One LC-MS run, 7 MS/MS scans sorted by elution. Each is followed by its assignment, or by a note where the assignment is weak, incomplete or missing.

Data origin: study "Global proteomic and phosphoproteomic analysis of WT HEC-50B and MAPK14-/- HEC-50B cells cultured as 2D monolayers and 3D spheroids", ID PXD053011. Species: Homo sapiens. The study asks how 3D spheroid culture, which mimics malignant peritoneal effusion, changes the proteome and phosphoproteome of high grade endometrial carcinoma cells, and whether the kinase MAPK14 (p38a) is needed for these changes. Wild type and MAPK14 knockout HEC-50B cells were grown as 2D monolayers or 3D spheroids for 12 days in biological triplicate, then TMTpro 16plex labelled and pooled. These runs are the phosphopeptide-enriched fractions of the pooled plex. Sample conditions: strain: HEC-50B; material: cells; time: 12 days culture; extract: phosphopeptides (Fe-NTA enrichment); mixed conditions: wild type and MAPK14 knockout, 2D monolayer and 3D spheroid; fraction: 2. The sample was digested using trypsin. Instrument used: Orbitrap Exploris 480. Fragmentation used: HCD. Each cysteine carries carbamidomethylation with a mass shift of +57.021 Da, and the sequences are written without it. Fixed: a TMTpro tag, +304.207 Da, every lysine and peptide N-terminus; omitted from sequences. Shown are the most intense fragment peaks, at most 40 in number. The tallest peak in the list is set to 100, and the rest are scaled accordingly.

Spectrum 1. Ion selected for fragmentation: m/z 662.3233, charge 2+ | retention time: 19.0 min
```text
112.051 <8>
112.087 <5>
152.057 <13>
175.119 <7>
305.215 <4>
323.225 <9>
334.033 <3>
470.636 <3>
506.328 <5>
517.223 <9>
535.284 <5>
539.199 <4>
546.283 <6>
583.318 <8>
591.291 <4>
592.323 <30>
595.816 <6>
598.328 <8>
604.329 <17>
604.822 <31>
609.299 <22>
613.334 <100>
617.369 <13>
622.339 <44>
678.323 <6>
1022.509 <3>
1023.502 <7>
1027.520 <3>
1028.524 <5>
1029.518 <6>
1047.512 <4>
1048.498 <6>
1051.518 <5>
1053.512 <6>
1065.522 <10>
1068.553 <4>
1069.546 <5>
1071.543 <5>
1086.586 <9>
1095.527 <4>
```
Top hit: SRS(+79.97)PYSSR
Chance of being right: 75%
Other candidates: anything else (25%)
Assignments: 175.119 = y1, 609.299 = y5, 591.291 = y5-H2O, 678.323 = y6-H3PO4, 617.369 = b3-H3PO4, 613.334 = precursor-H3PO4++, 112.087 = imm R-NH3, 305.215 = whole tag

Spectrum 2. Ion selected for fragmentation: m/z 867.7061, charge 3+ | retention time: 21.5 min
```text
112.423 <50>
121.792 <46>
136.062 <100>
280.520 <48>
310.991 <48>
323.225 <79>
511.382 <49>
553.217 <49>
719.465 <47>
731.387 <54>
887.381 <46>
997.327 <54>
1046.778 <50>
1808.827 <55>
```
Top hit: no confident match

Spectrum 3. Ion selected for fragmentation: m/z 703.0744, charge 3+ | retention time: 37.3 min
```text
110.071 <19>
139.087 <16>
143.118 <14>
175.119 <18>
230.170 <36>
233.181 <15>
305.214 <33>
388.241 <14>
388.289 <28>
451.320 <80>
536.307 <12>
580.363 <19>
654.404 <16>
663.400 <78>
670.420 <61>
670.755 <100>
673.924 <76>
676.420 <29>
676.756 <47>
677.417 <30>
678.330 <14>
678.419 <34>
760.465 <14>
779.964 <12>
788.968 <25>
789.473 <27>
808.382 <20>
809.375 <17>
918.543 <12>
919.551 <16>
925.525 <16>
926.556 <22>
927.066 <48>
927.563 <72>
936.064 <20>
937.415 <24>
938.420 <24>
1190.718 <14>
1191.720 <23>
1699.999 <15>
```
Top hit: AIRDAKT(+79.97)PDK
Chance of being right: 65%
Other candidates: anything else (35%)
Assignments: 451.320 = y1, 663.400 = y3, 760.465 = b4, 673.924 = b7-H3PO4++, 779.964 = b9-H3PO4++, 670.420 = precursor-H3PO4+++, 305.214 = whole tag, 670.755 = precursor-H3PO4+++ iso1

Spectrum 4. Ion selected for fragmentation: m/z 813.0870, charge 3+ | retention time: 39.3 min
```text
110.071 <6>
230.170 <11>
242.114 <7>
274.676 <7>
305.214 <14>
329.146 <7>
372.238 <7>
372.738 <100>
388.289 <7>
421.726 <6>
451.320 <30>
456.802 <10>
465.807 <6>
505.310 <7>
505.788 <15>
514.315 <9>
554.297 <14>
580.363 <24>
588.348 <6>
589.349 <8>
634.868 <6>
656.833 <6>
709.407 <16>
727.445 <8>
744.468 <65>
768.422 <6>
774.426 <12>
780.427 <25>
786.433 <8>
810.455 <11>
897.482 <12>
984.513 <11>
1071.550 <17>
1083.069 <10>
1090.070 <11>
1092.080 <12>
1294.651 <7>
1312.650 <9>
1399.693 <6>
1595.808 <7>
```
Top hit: none found

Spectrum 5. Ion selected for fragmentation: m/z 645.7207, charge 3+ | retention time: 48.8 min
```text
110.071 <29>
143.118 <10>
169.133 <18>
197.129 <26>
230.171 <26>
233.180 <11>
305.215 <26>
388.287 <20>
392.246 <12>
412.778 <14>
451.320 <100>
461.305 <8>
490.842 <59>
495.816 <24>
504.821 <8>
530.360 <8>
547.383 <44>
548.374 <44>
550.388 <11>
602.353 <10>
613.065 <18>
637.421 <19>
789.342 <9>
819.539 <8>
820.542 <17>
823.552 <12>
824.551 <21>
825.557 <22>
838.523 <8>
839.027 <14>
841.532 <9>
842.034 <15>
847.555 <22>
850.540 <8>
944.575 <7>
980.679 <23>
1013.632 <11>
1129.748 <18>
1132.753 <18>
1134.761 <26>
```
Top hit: no reliable match

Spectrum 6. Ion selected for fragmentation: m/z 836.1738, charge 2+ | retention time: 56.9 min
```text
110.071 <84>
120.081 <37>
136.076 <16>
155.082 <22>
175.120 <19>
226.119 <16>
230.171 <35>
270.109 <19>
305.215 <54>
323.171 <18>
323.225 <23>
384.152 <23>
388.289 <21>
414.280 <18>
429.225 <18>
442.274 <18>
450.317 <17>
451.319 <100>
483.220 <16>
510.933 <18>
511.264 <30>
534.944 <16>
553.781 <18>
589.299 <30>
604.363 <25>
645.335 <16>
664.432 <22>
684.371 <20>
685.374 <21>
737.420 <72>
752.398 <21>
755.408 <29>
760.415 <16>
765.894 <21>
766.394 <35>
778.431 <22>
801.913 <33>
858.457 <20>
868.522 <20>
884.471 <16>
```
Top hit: no peptide assigned

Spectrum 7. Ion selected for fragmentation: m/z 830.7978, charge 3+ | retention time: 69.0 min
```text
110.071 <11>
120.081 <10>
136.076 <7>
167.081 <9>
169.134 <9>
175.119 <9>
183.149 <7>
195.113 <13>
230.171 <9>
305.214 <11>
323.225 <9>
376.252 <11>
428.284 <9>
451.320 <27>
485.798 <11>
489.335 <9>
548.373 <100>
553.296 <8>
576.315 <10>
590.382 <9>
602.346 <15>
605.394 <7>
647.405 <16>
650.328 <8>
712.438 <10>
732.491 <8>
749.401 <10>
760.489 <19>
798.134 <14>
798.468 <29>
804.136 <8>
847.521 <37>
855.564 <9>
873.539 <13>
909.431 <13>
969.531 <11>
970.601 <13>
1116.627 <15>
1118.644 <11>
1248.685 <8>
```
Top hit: none found